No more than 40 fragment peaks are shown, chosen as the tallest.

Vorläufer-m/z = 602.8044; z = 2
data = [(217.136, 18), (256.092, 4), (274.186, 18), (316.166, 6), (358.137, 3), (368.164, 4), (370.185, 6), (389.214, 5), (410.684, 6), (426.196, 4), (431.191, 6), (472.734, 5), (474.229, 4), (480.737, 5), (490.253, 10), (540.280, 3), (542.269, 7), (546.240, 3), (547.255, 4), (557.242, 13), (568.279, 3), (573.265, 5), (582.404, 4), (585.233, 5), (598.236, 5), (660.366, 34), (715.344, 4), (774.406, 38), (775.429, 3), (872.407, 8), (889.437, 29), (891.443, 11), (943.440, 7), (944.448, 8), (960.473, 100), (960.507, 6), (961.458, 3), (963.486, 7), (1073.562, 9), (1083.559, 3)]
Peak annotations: 217.136 = a2+ | 274.186 = y2+ | 316.166 = b3+ | 358.137 = internal ADNG | 389.214 = y3+ | 431.191 = b4+ | 480.737 = y9++ | 490.253 = y4+ | 585.233 = b6-NH3+ | 660.366 = y6+ | 715.344 = b7+ | 774.406 = y7+ | 872.407 = y8-NH3+ | 889.437 = y8+ | 943.440 = y9-NH3+ | 944.448 = y9-NH3+ 13C | 960.473 = y9+ | 1073.562 = y10+
Likeliest peptide: MLADNGITDVR 0.99
Modifications: none | Calculated mass: 1203.5918 Da | Precursor error: +2.1 ppm | Cleavages seen: 8 of 10 | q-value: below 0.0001 | Measured neutral mass: 1203.594 Da

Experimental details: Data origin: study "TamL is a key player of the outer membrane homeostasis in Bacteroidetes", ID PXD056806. The biological material was derived from Flavobacterium johnsoniae. Sample conditions: medium: CYE medium. Enzyme: trypsin. The spectra were recorded on timsTOF Pro.